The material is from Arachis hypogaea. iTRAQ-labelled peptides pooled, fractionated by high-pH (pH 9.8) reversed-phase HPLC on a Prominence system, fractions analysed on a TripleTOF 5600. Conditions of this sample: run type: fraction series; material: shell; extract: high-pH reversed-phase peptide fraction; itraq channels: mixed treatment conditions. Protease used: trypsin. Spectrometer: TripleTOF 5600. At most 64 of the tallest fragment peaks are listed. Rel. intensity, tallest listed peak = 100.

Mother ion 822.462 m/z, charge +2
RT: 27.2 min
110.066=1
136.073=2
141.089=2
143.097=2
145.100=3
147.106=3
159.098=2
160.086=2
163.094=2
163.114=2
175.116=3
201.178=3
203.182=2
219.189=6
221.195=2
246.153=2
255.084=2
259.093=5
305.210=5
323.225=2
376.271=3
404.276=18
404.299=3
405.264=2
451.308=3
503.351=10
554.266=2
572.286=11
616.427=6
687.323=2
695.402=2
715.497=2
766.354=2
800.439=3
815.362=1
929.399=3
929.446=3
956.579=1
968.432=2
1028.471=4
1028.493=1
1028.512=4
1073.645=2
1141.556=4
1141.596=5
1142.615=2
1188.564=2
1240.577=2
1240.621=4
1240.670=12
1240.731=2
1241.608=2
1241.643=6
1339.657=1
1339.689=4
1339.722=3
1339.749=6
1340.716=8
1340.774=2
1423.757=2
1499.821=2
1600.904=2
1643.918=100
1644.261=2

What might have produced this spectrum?
1. (itraq8)-VVLVNQDSFYR (confidence 0.99)

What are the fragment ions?
136.073 (immonium Y), 175.116 (y1), 305.210 (tag ion), 404.276 (b1), 503.351 (b2), 554.266 (y4-H2O), 616.427 (b3), 715.497 (b4), 815.362 (y6), 929.399 (y7), 1028.471 (y8), 1141.556 (y9), 1142.615 (b8-NH3), 1240.621 (y10)

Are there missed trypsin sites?
None present.